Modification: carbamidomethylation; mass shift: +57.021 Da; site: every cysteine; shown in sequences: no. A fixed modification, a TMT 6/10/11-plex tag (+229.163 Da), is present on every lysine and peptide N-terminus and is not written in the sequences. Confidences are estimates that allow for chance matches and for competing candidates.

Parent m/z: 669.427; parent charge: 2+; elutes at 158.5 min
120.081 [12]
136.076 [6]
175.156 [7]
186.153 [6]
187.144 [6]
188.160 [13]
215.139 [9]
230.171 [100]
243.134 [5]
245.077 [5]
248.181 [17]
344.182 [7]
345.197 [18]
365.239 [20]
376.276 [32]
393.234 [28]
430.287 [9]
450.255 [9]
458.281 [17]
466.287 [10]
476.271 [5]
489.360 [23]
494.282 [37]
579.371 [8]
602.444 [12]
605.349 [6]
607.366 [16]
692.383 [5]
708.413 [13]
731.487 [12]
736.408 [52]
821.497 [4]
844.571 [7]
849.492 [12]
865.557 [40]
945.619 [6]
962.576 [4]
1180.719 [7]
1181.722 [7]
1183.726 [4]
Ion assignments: {"y1+ +K": 376.276, "y2+ +L": 489.360, "y3+ +I": 602.444, "y4+ +E": 731.487, "y5+ +I": 844.571, "y6+ +T": 945.619, "b1+ +Y": 393.234, "b2+ +T": 494.282, "b3+ +I": 607.366, "b4+ +E": 736.408, "b5+ +I": 849.492, "b6+ +L": 962.576, "b2-H2O+": 476.271, "a1+": 365.239, "a2+": 466.287, "a3+": 579.371, "a4+": 708.413, "a5+": 821.497, "TI-CO internal": 187.144, "TI internal": 215.139, "IE internal": 243.134, "TIE internal": 344.182, "immonium Y": 136.076, "intact tag": 230.171}
Top hit: YTIEILK
P(correct): 99%
Theoretical neutral mass: 1336.8372 Da
Protein: Prolactin-inducible protein (PIP, P12273)
Precursor neutral mass: 1336.839 Da

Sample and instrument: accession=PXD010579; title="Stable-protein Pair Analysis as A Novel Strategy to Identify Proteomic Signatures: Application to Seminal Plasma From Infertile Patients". The sample was prepared from Homo sapiens. Peptides were generated by digestion with trypsin. Instrument = LTQ Orbitrap Velos; fragmentation = HCD.